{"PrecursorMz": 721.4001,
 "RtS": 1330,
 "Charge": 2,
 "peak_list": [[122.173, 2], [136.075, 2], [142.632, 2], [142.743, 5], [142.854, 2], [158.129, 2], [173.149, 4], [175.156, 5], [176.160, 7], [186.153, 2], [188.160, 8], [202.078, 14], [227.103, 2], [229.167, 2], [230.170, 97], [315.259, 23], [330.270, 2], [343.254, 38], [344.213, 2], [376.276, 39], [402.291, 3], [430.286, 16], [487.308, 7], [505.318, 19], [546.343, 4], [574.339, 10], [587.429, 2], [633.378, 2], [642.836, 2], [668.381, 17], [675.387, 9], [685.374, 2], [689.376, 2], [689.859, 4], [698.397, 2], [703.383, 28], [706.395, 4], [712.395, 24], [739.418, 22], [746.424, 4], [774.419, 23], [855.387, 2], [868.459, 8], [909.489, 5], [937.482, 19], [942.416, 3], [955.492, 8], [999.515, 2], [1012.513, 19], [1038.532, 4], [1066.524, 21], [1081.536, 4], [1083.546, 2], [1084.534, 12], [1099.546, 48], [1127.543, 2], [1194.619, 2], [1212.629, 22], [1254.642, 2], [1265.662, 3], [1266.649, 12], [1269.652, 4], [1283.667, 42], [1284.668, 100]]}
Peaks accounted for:
136.075: imm Y
230.170: intact tag
315.259: a1
343.254: b1
376.276: y1
402.291: a2
430.286: b2
487.308: b3
505.318: y2
546.343: a4
574.339: b4
668.381: y3
675.387: a5
685.374: b5-H2O
703.383: b5
712.395: p-H2O++
739.418: y4
746.424: a6
774.419: b6
868.459: y5
909.489: a7
937.482: b7
955.492: y6
1012.513: y7
1038.532: a8
1066.524: b8
1081.536: y8-H2O
1099.546: y8
Shortlist:
1. (tmt)-LSGSEAYEK(tmt) (prob. 99%)
Modifications: a TMT 6/10/11-plex tag on the N-terminus and a TMT 6/10/11-plex tag on K9; Monoisotopic mass: 1440.7866 Da; Precursor mass error: -0.7 ppm; Explained intensity: 64%; Cleavages seen: 8 of 8; Precursor neutral mass: 1440.786 Da; Order not fixed by the main ion series: none

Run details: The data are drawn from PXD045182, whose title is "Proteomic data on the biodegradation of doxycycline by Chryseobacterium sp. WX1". Sample from Chryseobacterium sp. P567. Sample details: strain: WX1; material: cells; time: 24 h; medium: doxycycline degradation medium. Digestion protease: trypsin. Fragmentation by HCD; spectra measured on Orbitrap Exploris 480.